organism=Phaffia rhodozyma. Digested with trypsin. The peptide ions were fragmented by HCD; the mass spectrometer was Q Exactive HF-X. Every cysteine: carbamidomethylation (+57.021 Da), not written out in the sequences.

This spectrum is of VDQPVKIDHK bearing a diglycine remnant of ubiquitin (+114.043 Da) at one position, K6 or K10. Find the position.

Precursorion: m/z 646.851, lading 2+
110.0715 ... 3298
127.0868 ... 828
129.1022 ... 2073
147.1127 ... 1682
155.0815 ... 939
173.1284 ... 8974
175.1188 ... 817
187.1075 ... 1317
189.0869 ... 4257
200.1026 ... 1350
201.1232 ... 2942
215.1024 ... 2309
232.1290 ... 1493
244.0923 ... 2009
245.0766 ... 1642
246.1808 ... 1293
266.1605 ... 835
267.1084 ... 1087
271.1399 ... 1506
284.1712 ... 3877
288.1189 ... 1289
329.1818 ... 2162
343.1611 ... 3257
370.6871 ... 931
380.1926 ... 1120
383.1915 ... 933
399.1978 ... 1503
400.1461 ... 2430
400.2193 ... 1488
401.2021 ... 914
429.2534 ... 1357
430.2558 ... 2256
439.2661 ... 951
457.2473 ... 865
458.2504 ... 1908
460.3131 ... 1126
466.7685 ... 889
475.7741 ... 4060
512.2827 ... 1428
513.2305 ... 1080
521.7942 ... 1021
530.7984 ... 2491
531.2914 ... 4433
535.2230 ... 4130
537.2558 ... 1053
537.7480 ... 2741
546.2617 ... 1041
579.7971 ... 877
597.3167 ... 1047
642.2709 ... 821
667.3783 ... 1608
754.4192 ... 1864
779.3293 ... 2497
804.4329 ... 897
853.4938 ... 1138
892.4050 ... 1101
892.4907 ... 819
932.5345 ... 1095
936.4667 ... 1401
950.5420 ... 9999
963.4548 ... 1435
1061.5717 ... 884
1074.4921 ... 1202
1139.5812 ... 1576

It is on K6, making the peptide VDQPVK[GG]IDHK. Ion(s) y1 at 147.1127, y2 at 284.1712 and y3 at 399.1978: match for K6, no match for K10.

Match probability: 99%
Peak assignments:
* 110.0715 = imm(H)
* 129.1022 = y1-H2O
* 147.1127 = y1
* 187.1075 = a2
* 215.1024 = b2
* 266.1605 = y2-H2O
* 284.1712 = y2
* 343.1611 = b3
* 399.1978 = y3
* 439.2661 = PVK[GG] internal
* 466.7685 = y7-H2O 2+
* 475.7741 = y7 2+
* 512.2827 = y4
* 530.7984 = y8-H2O 2+
* 531.2914 = y8-NH3 2+
* 597.3167 = y9 2+
* 667.3783 = PVK[GG]ID internal
* 754.4192 = y5
* 804.4329 = PVK[GG]IDH internal
* 853.4938 = y6
* 932.5345 = y7-H2O
* 950.5420 = y7
* 1061.5717 = y8-NH3